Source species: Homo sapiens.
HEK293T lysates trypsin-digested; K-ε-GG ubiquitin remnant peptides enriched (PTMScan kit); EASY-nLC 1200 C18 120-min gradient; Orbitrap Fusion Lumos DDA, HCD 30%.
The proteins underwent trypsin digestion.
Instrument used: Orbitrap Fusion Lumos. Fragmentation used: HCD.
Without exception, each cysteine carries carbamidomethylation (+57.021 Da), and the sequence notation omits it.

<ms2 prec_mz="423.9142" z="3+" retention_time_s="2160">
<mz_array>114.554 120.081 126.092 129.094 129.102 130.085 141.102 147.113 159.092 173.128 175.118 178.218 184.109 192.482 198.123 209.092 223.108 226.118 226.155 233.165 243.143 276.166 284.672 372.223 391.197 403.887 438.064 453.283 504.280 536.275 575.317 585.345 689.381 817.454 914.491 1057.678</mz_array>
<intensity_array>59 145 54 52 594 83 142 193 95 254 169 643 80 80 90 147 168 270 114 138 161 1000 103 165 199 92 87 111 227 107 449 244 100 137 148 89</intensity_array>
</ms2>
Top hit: NKPLK(gg)ALDTR
Assignment confidence: 0.99
Mods: a diglycine remnant of ubiquitin on K5
Formula: C54H96N18O17
Calculated mass: 1268.7201 Da
Precursor error: +0.5 ppm
Matched intensity: 39%
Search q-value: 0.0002
Protein's organism: Homo sapiens
Measured neutral mass: 1268.721 Da
Ion assignments:
175.12,y1
226.12,b2-NH3
243.14,b2
276.17,y2
391.20,y3
453.28,b4
504.28,y4
575.32,y5
817.45,y6